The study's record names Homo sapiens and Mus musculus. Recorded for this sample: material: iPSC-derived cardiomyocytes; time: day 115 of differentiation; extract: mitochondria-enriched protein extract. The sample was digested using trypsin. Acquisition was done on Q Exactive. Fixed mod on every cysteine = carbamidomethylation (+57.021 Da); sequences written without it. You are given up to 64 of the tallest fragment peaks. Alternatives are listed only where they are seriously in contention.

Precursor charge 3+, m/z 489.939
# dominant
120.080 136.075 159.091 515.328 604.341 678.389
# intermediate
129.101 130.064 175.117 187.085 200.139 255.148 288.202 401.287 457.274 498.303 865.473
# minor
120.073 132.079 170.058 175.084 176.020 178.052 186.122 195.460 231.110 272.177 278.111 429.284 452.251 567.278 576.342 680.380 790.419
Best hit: KGTAVFWYNLLR, 99%
PTMs: none; Formula: C71H106N18O16; Explained intensity: 73%; Backbone bonds with an ion: 8 of 11; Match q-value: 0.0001; Order taken from the database: K1-G2, T3-V5
Interpreted peaks: 175.12: y1+; 288.20: y2+; 401.29: y3+; 515.33: y4+; 678.39: y5+; 186.12: b2+; 457.27: b5+; 604.34: b6+; 790.42: b7+; 498.30: y4-NH3+; 278.11: int(YN); 120.08: imm(F); 136.08: imm(Y); 159.09: imm(W)